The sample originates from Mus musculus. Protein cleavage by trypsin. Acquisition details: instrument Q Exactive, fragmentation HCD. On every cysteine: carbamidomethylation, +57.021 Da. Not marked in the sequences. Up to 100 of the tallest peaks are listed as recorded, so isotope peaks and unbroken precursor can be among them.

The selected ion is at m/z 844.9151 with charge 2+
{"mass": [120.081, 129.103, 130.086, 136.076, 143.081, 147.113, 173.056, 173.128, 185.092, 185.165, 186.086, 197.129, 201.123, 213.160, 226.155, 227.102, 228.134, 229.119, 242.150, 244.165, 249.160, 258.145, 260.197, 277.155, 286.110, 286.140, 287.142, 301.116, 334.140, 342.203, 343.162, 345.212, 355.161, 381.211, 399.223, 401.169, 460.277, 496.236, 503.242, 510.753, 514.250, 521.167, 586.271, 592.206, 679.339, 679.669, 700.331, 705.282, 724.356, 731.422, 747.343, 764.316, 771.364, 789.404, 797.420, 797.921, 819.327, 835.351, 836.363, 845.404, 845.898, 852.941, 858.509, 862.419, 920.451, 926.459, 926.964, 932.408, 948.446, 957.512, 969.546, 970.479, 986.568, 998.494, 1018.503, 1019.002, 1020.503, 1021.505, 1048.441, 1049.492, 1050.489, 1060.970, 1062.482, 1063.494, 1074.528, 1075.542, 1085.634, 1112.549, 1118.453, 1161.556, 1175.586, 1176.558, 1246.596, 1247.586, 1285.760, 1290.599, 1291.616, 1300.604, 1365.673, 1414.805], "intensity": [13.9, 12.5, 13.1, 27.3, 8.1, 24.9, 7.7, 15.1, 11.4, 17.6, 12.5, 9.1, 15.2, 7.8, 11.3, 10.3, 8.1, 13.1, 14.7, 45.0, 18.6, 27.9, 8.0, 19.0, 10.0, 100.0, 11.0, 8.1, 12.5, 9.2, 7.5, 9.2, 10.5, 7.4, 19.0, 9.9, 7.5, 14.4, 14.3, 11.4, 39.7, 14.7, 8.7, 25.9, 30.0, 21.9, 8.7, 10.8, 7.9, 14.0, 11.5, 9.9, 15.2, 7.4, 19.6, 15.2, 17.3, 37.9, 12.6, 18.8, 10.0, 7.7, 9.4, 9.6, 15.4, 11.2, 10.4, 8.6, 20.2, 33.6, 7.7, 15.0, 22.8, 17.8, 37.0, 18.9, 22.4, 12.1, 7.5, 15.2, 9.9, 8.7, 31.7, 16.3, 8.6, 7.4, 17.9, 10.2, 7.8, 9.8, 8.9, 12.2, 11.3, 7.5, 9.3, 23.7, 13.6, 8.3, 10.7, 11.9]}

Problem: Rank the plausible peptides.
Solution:
1. DGLLDINIANM(+15.99)GSDPK, probability 99%

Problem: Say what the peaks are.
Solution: 129.103 y1-H2O+, 130.086 y1-NH3+, 147.113 y1+, 173.056 b2+, 226.155 y2-H2O+, 244.165 y2+, 258.145 a3+, 286.140 b3+, 287.142 b3+ isotope, 342.203 internal LLD, 343.162 internal DIN, 381.211 b4-H2O+, 399.223 b4+, 496.236 b5-H2O+, 503.242 y5+, 514.250 b5+, 724.356 b7-NH3+, 764.316 y7+, 771.364 y8-CH4SO+, 948.446 y9+, 998.494 y10-CH4SO+, 1062.482 y10+, 1063.494 y10+ isotope, 1290.599 y12+

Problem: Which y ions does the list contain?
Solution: y1, y2, y5, y7, y9, y10 and y12.

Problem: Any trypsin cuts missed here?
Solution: None present.

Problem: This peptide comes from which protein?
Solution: Cyclic nucleotide-gated channel alpha-1 (Cnga1, P29974), residues 598 to 613.